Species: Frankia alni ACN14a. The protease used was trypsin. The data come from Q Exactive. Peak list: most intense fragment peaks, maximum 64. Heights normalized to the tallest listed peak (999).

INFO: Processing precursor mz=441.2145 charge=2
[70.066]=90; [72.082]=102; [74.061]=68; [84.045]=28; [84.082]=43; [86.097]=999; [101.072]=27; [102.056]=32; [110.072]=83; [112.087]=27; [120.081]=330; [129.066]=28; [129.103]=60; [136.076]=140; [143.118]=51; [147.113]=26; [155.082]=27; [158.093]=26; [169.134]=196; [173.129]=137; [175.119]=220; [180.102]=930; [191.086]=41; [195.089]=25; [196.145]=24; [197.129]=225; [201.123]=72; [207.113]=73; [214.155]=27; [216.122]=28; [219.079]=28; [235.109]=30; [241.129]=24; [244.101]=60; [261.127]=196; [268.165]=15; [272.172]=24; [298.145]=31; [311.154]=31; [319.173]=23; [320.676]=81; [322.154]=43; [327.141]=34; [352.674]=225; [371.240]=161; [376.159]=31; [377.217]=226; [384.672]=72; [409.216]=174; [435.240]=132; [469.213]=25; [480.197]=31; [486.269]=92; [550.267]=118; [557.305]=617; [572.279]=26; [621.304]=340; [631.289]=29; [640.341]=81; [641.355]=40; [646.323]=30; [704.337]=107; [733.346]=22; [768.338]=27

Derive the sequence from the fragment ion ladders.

The precursor has m/z 441.2145 and charge 2+, which gives a neutral mass of 880.414 Da.

With water plus a proton (19.018) as the starting point, the y ladder from the C-terminus reads:
y1 175.119: +156.101 = R
y2 322.154: +147.035 = M(+15.99)
y3 435.240: +113.086 = L/I
y4 550.267: +115.027 = D
y5 621.304: +71.037 = A
y6 768.338: +147.034 = M(+15.99)
Step from the final y ion to the whole peptide (MH+): 113.08 = L/I

Record: peptide LM(ox)ADIM(ox)R, matched; mass 880.415 Da, calculated. The mass differences alone cannot distinguish L from I.

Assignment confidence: confident
Marked peaks:
86.097	immonium L/I
112.087	immonium R-17
158.093	y1-17
175.119	y1
197.129	b2-64
261.127	b2
268.165	b3-64
311.154	y5^2+
322.154	y2
352.674	y6-64^2+
371.240	y3-64
376.159	y6-17^2+
384.672	y6^2+
409.216	parent-64^2+
435.240	y3
486.269	y4-64
550.267	y4
557.305	y5-64
621.304	y5
704.337	y6-64
768.338	y6